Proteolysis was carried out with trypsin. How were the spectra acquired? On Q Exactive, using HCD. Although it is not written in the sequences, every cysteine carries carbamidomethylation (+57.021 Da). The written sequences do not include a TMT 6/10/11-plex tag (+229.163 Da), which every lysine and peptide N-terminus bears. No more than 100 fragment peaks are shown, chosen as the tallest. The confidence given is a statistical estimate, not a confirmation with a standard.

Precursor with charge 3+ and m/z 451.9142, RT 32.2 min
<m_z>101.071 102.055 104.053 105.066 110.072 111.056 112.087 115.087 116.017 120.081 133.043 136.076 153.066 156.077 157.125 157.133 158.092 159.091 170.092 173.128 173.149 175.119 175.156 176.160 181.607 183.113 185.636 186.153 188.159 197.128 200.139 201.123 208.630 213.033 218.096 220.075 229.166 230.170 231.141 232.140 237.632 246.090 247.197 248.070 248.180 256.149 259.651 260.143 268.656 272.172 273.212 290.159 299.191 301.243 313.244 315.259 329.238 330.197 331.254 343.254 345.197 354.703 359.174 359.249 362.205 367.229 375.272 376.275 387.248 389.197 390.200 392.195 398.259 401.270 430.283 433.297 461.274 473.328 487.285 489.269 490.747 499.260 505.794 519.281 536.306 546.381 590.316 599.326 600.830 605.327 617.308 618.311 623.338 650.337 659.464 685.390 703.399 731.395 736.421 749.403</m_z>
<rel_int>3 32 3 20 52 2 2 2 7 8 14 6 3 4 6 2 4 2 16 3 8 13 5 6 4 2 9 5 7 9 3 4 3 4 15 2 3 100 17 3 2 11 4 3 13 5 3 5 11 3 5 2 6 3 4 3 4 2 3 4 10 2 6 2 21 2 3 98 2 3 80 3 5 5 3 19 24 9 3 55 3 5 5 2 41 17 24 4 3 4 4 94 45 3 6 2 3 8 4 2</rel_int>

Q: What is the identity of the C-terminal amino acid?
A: Lysine, K.

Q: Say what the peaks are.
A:
immonium E	102.055
immonium C(cam)	133.043
internal-IS-CO	173.128
internal-IS-H2O	183.113
internal-IS	201.123
internal-SC-CO	220.075
tag ion	230.170
internal-SC	248.070
y2-NH3++	260.143
y2++	268.656
y1-NH3	359.249
a1	362.205
y1	376.275
b1	390.200
a2	461.274
b2	489.269
y2-NH3	519.281
y2	536.306
a3	590.316
y3-H2O	605.327
b3	618.311
y3	623.338
a4	703.399
b4	731.395
y4	736.421

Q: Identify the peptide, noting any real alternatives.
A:
1) CVEISCK (0.95)